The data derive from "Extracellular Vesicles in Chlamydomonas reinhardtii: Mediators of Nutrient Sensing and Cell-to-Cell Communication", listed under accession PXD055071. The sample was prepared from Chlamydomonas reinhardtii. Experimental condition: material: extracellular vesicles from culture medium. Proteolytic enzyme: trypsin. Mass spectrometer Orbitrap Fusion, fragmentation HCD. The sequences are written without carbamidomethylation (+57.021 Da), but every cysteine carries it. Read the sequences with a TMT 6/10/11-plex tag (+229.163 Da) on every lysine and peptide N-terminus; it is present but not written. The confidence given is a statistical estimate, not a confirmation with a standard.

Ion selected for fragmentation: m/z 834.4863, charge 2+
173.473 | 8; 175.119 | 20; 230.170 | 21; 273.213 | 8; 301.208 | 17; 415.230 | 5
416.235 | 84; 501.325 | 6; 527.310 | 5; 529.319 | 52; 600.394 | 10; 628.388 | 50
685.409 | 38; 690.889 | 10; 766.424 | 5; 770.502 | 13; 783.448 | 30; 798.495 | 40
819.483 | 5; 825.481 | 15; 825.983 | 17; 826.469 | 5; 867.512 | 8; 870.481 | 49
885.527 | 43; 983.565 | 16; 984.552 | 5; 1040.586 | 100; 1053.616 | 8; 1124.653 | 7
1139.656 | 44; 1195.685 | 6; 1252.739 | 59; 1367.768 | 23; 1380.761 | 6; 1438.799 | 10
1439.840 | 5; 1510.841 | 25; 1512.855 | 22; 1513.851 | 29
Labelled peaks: 1040.586: y11, 416.235: b2, 1252.739: y13, 529.319: b3, 628.388: b4, 870.481: y9, 1139.656: y12, 885.527: b7, 798.495: b6, 685.409: b5, 783.448: y8, 1367.768: y14, 230.170: tag ion, 175.119: y1, 825.983: precursor-18^2+i, 301.208: b1, 983.565: y10, 825.481: precursor-18^2, 770.502: a6, 600.394: a4, 867.512: b7-18, 273.213: a1, 1053.616: b9, 1124.653: b10, 1380.761: b13, 501.325: a3, 1195.685: b11, 766.424: y8-17
First choice: ADLVGISPAAANALR, 99%
PTMs: only the fixed ones
Chemical formula: C70[13C]4H127N20[15N]O22
Monoisotopic mass: 1666.9569 Da
Precursor error: +0.7 ppm
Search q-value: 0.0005
Organism: Chlamydomonas reinhardtii
Observed mass: 1666.958 Da
Order not fixed by the main ion series: P8-A9, N12-A13